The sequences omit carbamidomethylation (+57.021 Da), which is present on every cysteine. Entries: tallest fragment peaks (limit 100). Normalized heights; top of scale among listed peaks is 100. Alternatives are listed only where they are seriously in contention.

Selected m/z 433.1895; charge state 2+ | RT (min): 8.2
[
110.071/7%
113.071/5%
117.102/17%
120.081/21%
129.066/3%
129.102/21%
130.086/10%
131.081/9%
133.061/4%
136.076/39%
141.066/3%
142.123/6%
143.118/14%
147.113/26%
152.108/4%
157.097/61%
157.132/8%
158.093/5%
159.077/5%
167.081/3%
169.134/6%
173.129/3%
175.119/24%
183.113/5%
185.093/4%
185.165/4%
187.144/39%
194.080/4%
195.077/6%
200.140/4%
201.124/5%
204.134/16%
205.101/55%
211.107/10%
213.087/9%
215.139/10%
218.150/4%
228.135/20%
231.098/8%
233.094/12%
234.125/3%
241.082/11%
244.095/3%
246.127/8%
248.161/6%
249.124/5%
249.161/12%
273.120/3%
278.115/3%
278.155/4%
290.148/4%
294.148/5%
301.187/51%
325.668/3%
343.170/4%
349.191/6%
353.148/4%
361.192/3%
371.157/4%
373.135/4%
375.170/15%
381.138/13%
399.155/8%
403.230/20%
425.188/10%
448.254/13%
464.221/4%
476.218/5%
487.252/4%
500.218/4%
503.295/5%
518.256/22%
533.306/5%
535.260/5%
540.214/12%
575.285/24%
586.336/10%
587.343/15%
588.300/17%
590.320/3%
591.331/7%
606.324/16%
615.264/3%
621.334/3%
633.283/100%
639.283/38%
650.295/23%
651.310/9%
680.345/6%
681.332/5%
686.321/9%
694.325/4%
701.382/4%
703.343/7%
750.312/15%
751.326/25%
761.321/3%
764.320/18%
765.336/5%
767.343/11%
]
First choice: TMDDLDR
Certainty: 99%
Not ruled out: none
Formula: C33H56N10O15S; Calculated monoisotopic mass: 864.3647 Da; Precursor mass error: -0.3 ppm; Intensity explained: 22%; Backbone bonds with an ion: 6 of 6; From protein: Alanine--tRNA ligase (aars1, A0A8D3DWP5); Residues: 845-851; Species: Scophthalmus maximus; Residues whose order the peaks leave open: none
Fragment annotation: 175.119: y1, 290.148: y2, 403.230: y3, 518.256: y4, 633.283: y5, 764.320: y6, 233.094: b2, 158.093: y1-17, 273.120: y2-17, 205.101: a2

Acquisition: The sample material stems from Scophthalmus maximus. The sample: material: liver lipid droplets; time: 48 hours post-injection; treatment: PBS injection (control). Proteolytic enzyme: trypsin. Mass spectrometer Q Exactive HF, fragmentation HCD.